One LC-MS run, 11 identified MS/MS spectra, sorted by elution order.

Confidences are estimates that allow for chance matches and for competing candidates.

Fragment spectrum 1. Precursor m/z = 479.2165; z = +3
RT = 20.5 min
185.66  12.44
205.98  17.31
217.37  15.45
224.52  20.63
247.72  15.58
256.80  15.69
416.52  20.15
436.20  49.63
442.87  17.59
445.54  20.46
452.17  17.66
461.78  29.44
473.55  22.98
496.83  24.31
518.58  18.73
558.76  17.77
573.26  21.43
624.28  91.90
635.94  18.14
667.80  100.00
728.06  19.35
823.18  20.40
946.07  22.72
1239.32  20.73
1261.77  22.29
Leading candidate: TSMNRC(cam)IHC(cam)TR - very strong, 99%
PTMs: carbamidomethylation on C6 and carbamidomethylation on C9
Molecular formula: C54H94N22O18S3
Precursor mass error: -0.1 ppm
Neutral mass: 1434.628 Da
Identified fragments:
  436.20 y3
  573.26 y4
  558.76 y8^2+
  624.28 y9^2+
  416.52 y9^3+
  667.80 y10^2+
  445.54 y10^3+

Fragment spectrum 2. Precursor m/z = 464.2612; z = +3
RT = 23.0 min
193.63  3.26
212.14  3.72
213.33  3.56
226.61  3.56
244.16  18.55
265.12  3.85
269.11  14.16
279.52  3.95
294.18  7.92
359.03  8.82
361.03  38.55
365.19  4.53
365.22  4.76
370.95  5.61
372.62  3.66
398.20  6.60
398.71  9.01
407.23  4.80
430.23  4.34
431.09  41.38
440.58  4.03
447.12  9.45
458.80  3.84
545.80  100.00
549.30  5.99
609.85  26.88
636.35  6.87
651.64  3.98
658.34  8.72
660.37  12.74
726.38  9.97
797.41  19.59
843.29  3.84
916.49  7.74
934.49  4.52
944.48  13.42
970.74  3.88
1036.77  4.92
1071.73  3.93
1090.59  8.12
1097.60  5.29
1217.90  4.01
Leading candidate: ATKPIRETEAFK - strong, 90%
PTMs: none
Molecular formula: C62H103N17O19
Precursor mass error: +0.1 ppm
Neutral mass: 1389.762 Da
Identified fragments:
  294.18 y2
  365.22 y3
  1090.59 y9
  545.80 y9^2+
  609.85 y10^2+
  660.37 y11^2+
  440.58 y11^3+
  1097.60 b10
  549.30 b10^2+
  726.38 int(PIRETE)

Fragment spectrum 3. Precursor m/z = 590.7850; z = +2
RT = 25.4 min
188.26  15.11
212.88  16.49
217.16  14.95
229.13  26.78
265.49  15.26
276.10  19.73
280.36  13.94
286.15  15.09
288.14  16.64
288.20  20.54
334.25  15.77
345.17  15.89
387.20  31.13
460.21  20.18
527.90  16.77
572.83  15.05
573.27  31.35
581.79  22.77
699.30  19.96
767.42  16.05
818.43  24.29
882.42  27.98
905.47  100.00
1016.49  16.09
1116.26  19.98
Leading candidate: M(ox)QSENSSLIR - strong, 90%
PTMs: oxidation on M1
Molecular formula: C46H81N15O19S
Precursor mass error: +0.1 ppm
Neutral mass: 1179.555 Da
Identified fragments:
  288.20 y2
  818.43 y7
  905.47 y8
  276.10 b2
  1016.49 y9-17
  581.79 p-18^2+

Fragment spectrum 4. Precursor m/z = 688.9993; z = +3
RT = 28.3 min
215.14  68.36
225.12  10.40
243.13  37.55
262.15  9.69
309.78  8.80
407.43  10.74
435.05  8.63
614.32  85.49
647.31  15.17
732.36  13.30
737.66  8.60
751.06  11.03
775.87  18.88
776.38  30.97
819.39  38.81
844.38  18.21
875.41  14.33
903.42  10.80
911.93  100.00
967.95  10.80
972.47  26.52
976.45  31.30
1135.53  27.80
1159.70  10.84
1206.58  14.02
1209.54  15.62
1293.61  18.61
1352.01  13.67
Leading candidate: IEGQSSGLSAYKDDPEAAAR - very strong, 99%
PTMs: none
Molecular formula: C86H137N25O34
Precursor mass error: +0.0 ppm
Neutral mass: 2063.976 Da
Identified fragments:
  614.32 y6
  844.38 y8
  972.47 y9
  1135.53 y10
  1206.58 y11
  1293.61 y12
  647.31 y12^2+
  732.36 y14^2+
  775.87 y15^2+
  819.39 y16^2+
  911.93 y18^2+
  976.45 y19^2+
  243.13 b2
  903.42 y18-17^2+
  225.12 b2-18
  215.14 a2
  776.38 y15^2+ isotope

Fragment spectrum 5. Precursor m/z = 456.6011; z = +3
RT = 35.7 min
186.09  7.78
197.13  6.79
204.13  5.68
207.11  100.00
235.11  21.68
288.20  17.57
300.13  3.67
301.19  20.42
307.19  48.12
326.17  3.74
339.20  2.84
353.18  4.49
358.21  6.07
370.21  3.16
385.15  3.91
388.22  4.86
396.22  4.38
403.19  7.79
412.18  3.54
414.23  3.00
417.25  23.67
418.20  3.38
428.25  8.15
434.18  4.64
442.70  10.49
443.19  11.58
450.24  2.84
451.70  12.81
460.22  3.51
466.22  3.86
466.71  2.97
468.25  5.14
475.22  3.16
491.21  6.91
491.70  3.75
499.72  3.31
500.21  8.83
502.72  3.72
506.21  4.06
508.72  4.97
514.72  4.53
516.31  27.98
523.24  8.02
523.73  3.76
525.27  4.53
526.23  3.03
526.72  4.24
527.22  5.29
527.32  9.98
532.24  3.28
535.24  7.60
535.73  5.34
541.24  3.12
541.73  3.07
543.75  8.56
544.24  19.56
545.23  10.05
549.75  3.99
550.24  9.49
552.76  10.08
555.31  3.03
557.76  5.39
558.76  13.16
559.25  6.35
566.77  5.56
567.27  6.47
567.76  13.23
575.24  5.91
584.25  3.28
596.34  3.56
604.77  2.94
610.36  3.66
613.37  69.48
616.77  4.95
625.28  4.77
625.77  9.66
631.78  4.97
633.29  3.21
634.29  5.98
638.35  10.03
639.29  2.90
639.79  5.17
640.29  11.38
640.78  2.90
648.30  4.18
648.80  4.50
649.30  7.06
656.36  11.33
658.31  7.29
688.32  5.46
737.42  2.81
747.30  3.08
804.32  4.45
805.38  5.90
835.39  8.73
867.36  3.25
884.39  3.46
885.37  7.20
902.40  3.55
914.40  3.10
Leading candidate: EVKEIGVPVELR - strong, 90%
PTMs: none
Molecular formula: C61H106N16O19
Precursor mass error: -0.4 ppm
Neutral mass: 1366.781 Da
Identified fragments:
  288.20 y2
  417.25 y3
  516.31 y4
  613.37 y5
  307.19 y5^2+
  656.36 b6
  596.34 y5-17
  339.20 b3-18
  468.25 b4-18
  638.35 b6-18
  737.42 b7-18
  326.17 int(PVE)
  428.25 int(KEIG)

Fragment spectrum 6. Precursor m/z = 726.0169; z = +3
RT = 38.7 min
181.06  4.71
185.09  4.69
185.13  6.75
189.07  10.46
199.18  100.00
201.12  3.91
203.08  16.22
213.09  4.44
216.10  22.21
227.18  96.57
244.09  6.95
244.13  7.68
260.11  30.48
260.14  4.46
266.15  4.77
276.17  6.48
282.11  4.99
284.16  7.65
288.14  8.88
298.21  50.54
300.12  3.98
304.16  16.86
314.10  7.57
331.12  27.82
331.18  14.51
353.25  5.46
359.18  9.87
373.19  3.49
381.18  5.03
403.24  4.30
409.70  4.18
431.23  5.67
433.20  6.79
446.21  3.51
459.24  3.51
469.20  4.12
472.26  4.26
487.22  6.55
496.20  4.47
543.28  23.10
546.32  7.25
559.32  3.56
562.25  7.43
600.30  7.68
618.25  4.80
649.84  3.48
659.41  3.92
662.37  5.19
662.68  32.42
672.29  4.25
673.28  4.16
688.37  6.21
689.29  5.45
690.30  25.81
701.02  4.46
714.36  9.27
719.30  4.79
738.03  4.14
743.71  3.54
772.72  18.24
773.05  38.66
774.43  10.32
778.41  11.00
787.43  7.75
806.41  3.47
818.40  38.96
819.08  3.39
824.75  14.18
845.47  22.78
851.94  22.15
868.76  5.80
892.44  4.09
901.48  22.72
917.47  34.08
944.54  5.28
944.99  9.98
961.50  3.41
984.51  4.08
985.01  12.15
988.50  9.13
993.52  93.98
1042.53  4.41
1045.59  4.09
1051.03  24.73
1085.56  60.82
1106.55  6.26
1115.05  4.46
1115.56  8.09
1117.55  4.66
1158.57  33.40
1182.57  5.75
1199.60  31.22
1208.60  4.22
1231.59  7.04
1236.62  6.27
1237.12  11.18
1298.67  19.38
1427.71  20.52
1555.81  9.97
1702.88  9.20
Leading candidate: SASSSNNAPDEATVADISAQLK - strong, 90%
PTMs: none
Molecular formula: C88H146N26O38
Precursor mass error: -0.1 ppm
Neutral mass: 2175.029 Da
Identified fragments:
  546.32 y5
  659.41 y6
  774.43 y7
  845.47 y8
  944.54 y9
  1045.59 y10
  719.30 b8
Apparently also in the isolation window: LLAMGVSQDPSVFKEVNPAVKQEEER, charge 4, m/z 725.88; its peaks: b2 227.18, b3 298.21, y2 304.16, y3 433.20, y4 562.25, y5 690.30, y6 818.40, y7 917.47, y8 988.50, y9 1085.56, y10 1199.60, y11 1298.67, y12 1427.71, y13 1555.81, y14 1702.88

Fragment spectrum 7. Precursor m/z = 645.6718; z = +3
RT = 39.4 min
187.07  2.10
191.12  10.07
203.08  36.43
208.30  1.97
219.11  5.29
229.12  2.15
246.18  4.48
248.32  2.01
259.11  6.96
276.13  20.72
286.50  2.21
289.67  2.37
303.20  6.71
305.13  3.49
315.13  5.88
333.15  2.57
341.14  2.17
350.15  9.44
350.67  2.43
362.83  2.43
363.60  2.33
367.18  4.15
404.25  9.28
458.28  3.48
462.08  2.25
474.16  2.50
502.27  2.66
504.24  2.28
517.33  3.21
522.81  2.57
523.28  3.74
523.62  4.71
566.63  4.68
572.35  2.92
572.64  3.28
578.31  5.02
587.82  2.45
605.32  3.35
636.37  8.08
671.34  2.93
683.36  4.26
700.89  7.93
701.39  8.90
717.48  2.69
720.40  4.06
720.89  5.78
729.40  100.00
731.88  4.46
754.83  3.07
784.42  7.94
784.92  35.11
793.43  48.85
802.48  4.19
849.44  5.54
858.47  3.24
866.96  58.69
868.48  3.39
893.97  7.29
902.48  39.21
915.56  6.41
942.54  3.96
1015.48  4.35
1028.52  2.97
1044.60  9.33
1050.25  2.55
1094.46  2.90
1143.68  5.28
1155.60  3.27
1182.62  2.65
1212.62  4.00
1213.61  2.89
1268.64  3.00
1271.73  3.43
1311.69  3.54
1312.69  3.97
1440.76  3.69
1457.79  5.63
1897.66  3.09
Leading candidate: MAFQGEQVELREITGVK - very strong, 99%
PTMs: none
Molecular formula: C84H139N23O27S
Precursor mass error: +0.2 ppm
Neutral mass: 1933.994 Da
Identified fragments:
  246.18 y2
  303.20 y3
  404.25 y4
  517.33 y5
  802.48 y7
  915.56 y8
  458.28 y8^2+
  1044.60 y9
  522.81 y9^2+
  1143.68 y10
  1271.73 y11
  636.37 y11^2+
  700.89 y12^2+
  1457.79 y13
  729.40 y13^2+
  793.43 y14^2+
  866.96 y15^2+
  578.31 y15^3+
  902.48 y16^2+
  203.08 b2
  350.15 b3
  1440.76 y13-17
  720.40 y13-18^2+
  720.89 y13-17^2+
  784.42 y14-18^2+
  784.92 y14-17^2+
  893.97 y16-17^2+
  187.07 int(GE)
  191.12 int(AF-28)
  219.11 int(AF)
  229.12 int(VE)
  276.13 int(FQ)
  315.13 int(QGE)
  333.15 int(FQG)
  701.39 y12^2+ isotope

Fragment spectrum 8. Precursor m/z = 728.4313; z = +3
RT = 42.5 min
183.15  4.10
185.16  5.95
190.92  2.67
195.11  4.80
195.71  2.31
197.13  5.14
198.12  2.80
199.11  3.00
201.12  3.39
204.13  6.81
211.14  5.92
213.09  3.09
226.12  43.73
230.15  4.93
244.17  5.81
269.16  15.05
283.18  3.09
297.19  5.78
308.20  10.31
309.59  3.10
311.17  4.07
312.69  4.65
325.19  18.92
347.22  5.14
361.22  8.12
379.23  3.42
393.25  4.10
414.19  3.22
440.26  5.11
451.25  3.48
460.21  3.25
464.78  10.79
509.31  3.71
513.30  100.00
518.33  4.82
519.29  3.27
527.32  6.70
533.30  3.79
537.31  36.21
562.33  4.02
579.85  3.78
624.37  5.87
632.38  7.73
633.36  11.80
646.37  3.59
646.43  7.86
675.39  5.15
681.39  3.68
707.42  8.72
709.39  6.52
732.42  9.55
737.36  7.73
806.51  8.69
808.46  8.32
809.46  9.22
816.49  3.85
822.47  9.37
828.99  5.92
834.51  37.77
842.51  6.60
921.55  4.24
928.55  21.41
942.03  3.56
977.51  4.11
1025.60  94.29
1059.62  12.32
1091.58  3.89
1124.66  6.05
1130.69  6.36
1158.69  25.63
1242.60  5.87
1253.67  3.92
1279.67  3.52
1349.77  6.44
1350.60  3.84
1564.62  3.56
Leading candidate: TSKPLPPIPQVPPVVGSTALGK - strong, 90%
PTMs: none
Molecular formula: C101H171N25O28
Precursor mass error: -0.2 ppm
Neutral mass: 2182.272 Da
Identified fragments:
  204.13 y2
  633.36 y7
  732.42 y8
  928.55 y10
  464.78 y10^2+
  1025.60 y11
  513.30 y11^2+
  1124.66 y12
  1349.77 y14
  675.39 y14^2+
  828.99 y17^2+
  527.32 b5
  624.37 b6
  312.69 b6^2+
  361.22 b7^2+
  834.51 b8
  1059.62 b10
  1158.69 b11
  579.85 b11^2+
  199.11 b4-17^2+
  509.31 b5-18
  816.49 b8-18
  806.51 a8
  1130.69 a11
  183.15 int(PL-28)
  195.11 int(PP)
  197.13 int(VP)
  198.12 int(PQ-28)
  211.14 int(PL)
  226.12 int(PQ)
  308.20 int(PLP)
  325.19 int(PQV)
  393.25 int(VPPV)
  518.33 int(PLPPI)
  519.29 int(PQVPP)
  533.30 int(PPIPQ)
  632.38 int(PPIPQV)

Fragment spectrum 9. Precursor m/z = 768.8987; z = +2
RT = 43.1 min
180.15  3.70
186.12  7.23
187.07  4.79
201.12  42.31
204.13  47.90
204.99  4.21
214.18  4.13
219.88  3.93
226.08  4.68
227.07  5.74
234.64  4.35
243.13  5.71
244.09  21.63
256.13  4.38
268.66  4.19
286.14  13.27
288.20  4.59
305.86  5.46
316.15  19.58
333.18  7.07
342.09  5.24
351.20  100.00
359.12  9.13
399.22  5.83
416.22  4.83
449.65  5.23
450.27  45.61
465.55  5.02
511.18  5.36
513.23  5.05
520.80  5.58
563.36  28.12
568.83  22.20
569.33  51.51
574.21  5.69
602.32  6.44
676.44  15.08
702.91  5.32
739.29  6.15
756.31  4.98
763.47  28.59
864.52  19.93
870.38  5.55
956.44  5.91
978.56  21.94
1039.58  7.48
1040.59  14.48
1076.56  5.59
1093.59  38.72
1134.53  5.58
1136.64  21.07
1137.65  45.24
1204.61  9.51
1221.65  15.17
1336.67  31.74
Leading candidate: SLDQDNTSLLVFGK - very strong, 99%
PTMs: none
Molecular formula: C67H109N17O24
Precursor mass error: -0.2 ppm
Neutral mass: 1535.783 Da
Identified fragments:
  204.13 y2
  351.20 y3
  450.27 y4
  563.36 y5
  676.44 y6
  763.47 y7
  864.52 y8
  978.56 y9
  1093.59 y10
  1221.65 y11
  1336.67 y12
  201.12 b2
  316.15 b3
  186.12 y2-18
  1076.56 y10-17
  1204.61 y11-17
  602.32 y11-18^2+
  756.31 b7-18
  244.09 int(DQ)
  359.12 int(DQD)
  416.22 int(NTSL)

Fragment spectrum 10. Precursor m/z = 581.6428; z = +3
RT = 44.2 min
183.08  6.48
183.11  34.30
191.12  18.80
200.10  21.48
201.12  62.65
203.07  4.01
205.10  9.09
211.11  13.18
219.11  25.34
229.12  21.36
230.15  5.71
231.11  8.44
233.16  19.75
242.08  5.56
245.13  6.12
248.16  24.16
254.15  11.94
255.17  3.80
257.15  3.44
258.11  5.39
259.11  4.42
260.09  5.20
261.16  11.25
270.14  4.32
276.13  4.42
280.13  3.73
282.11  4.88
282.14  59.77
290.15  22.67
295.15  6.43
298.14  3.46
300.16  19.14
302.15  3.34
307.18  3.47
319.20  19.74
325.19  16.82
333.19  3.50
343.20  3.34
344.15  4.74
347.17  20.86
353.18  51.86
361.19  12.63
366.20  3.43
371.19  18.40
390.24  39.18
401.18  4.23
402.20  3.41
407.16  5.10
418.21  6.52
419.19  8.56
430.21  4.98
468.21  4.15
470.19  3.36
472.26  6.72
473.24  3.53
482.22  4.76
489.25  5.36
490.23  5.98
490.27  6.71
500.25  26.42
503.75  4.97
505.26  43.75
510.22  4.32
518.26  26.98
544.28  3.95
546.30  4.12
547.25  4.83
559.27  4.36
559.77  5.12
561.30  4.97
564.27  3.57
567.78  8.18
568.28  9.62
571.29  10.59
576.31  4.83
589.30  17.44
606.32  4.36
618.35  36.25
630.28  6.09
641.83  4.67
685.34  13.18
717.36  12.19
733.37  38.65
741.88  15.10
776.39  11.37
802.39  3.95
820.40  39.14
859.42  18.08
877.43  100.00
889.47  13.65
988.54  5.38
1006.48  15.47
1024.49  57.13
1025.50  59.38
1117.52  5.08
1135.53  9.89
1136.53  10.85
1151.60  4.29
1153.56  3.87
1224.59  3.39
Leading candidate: FLLSMYVLTKEEGGR - strong, 90%
PTMs: none
Molecular formula: C79H127N19O23S
Precursor mass error: -0.4 ppm
Neutral mass: 1741.907 Da
Identified fragments:
  418.21 y4
  547.25 y5
  776.39 y7
  889.47 y8
  988.54 y9
  1151.60 y10
  576.31 y10^2+
  641.83 y11^2+
  685.34 y12^2+
  741.88 y13^2+
  261.16 b2
  401.18 y4-17
  733.37 y13-17^2+
  233.16 a2

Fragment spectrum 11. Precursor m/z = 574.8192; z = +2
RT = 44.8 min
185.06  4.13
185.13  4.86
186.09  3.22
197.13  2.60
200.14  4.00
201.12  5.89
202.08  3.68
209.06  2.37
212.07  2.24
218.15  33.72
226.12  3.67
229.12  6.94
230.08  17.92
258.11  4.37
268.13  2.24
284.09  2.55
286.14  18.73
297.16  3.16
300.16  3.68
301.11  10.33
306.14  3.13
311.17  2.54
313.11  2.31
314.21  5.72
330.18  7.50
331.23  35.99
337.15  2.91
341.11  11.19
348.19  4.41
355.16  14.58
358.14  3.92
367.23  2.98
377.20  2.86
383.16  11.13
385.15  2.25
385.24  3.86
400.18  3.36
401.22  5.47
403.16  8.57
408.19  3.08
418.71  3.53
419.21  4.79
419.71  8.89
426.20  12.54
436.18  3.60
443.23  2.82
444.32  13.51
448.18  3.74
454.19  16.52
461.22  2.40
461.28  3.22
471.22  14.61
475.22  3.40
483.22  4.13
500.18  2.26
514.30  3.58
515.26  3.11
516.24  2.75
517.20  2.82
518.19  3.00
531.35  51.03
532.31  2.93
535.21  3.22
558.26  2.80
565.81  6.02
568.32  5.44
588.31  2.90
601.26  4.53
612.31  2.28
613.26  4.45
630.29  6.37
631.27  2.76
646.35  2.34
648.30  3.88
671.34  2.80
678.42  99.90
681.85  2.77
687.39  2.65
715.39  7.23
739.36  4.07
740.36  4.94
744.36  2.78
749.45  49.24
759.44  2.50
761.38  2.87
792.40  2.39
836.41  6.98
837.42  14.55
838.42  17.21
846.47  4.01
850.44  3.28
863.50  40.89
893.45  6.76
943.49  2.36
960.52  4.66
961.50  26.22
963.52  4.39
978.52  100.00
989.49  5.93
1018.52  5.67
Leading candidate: GLDNAFSILAK - very strong, 99%
PTMs: none
Molecular formula: C52H85N13O16
Precursor mass error: +0.1 ppm
Neutral mass: 1147.624 Da
Identified fragments:
  218.15 y2
  331.23 y3
  444.32 y4
  531.35 y5
  678.42 y6
  749.45 y7
  863.50 y8
  978.52 y9
  286.14 b3
  400.18 b4
  471.22 b5
  200.14 y2-18
  201.12 y2-17
  314.21 y3-17
  846.47 y8-17
  960.52 y9-18
  961.50 y9-17
  268.13 b3-18
  383.16 b4-17
  454.19 b5-17
  601.26 b6-17
  443.23 a5
  565.81 p-18^2+
  185.13 int(LA)
  186.09 int(NA)
  202.08 int(DN-28)
  229.12 int(LD)
  230.08 int(DN)
  301.11 int(DNA)
  306.14 int(AFS)
  330.18 int(FSI-18)
  348.19 int(FSI)
  385.24 int(SILA)
  448.18 int(DNAF)
  461.28 int(FSIL)

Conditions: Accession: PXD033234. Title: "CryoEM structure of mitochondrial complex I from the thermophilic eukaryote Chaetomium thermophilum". The sample was taken from Thermochaetoides thermophila. Experimental condition: material: purified mitochondrial complex I. Proteolytic enzyme: trypsin. The instrument in this experiment was Orbitrap Fusion Lumos; ions were fragmented by HCD.